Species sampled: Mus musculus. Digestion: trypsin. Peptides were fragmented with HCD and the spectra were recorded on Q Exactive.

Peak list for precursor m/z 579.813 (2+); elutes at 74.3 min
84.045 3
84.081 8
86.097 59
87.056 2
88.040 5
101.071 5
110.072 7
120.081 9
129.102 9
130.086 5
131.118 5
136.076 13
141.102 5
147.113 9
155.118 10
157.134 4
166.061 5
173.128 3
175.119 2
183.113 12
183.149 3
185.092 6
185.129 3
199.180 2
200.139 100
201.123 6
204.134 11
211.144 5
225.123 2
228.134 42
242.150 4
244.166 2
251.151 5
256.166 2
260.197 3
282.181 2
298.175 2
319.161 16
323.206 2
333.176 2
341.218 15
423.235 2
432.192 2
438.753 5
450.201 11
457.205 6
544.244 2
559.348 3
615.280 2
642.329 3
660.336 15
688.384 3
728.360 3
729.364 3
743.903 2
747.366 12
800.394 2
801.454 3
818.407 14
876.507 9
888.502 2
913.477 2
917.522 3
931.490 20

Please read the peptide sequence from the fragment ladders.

Neutral mass 1157.611 Da (precursor m/z 579.813, 2+).

From the C-terminus, the y series, with water plus one proton (19.018) as its origin:
y1 147.113: +128.095 = K
y2 204.134: +57.021 = G
y3 319.161: +115.027 = a mass that would fit D
y4 450.201: +131.040 = M
y6 660.336: +210.135 = a gap that fits L/I + P (order open)
y7 747.366: +87.030 = S
y8 818.407: +71.041 = A
y9 931.490: +113.083 = L/I
Last y -> MH+ (whole peptide): 227.13 = a gap that fits A + R, or L/I + N, or Q + V (order open)

Here is the b series, read from the N-terminus and starting from a proton (1.007):
b2 228.134: +227.127 = a gap that fits A + R, or L/I + N, or Q + V (order open)
b3 341.218: +113.084 = L/I

That gives <gap 227.127>LAS<gap 210.135>M<gap 115.027>GK; these steps do not settle the rest. L = Leu or Ile.

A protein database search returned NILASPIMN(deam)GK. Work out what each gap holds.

The gap of 227.127 is NI, calculated 227.127.
The gap of 210.135 is PI, calculated 210.137.
The gap of 115.027 is N(deam), calculated 115.027.
Peptide mass: 1157.611 Da (calculated).

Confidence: very high
Labelled peaks: 84.081 imm K-NH3; 86.097 imm L/I; 87.056 a1; 129.102 y1-H2O; 130.086 y1-NH3; 147.113 y1; 157.134 LA-CO internal; 183.149 PI-CO internal; 185.092 SP internal; 185.129 LA internal; 200.139 a2; 204.134 y2; 211.144 PI internal; 228.134 b2; 298.175 SPI internal; 319.161 y3; 323.206 b3-H2O; 341.218 b3; 432.192 y4-H2O; 450.201 y4; 660.336 y6; 729.364 y7-H2O; 747.366 y7; 800.394 y8-H2O; 818.407 y8; 913.477 y9-H2O; 931.490 y9